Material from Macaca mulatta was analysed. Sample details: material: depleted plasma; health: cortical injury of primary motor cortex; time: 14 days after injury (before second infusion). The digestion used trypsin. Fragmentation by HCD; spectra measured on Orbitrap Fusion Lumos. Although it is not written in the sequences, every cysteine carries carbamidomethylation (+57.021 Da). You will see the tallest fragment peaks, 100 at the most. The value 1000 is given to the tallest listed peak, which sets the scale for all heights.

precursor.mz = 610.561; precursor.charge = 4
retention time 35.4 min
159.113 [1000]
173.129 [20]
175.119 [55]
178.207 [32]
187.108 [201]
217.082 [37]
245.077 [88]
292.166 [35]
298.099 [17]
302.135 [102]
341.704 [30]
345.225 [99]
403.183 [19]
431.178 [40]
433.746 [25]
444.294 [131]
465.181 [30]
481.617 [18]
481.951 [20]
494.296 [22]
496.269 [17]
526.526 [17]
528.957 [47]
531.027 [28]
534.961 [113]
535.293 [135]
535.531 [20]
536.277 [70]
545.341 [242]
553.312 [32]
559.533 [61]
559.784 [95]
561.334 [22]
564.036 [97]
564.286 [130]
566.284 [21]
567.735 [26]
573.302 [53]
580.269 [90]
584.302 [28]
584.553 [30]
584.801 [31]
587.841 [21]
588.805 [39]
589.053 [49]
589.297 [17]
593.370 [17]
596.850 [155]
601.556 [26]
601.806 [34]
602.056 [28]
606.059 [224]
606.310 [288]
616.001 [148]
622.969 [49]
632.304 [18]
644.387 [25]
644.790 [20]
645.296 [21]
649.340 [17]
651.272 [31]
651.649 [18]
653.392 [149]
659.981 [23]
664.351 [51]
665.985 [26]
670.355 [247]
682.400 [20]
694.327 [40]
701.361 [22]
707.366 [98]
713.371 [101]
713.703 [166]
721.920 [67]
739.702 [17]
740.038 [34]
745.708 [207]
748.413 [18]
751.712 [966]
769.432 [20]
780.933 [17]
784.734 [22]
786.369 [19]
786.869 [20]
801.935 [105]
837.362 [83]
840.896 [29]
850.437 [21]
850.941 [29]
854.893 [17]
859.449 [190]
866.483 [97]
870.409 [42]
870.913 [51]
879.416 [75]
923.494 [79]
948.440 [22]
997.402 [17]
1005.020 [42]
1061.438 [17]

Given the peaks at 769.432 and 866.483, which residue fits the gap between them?
Between the peaks lies a gap of 97.051, matching proline (P), for which the residue mass is 97.053.

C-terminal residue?
R = arginine.

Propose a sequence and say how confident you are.
* SVDEYKDCHLARVPSHTVVAR (confidence 99%)

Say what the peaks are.
a2 159.113 | y1 175.119 | b2 187.108 | int. DE-28 217.082 | int. DE 245.077 | int. YK 292.166 | int. CH 298.099 | b3 302.135 | y6(2+) 341.704 | y3 345.225 | a4 403.183 | b4 431.178 | y8(2+) 433.746 | y4 444.294 | y13(3+) 481.617 | y13(3+) 13C 481.951 | y14(3+) 534.961 | y14(3+) 13C 535.293 | y5 545.341 | y10(2+) 561.334 | y19(4+) 564.036 | y19(4+) 13C 564.286 | b9(2+) 567.735 | y15(3+) 573.302 | y11-18(2+) 587.841 | y20(4+) 588.805 | y20(4+) 13C 589.053 | y11(2+) 596.850 | parent-18(4+) 606.059 | parent-17(4+) 606.310 | y16(3+) 616.001 | b16(3+) 632.304 | y12-18(2+) 644.387 | b11-17(2+) 651.272 | y12(2+) 653.392 | b17(3+) 665.985 | y17(3+) 670.355 | y6 682.400 | y18(3+) 713.371 | y18(3+) 13C 713.703 | y13(2+) 721.920 | y19(3+) 751.712 | y7 769.432 | y20(3+) 784.734 | y14(2+) 801.935 | b7 837.362 | y15-18(2+) 850.437 | y15-17(2+) 850.941 | y15(2+) 859.449 | y8 866.483 | b15-18(2+) 870.409 | b15-17(2+) 870.913 | b15(2+) 879.416 | y16(2+) 923.494 | b8 997.402 | y17(2+) 1005.020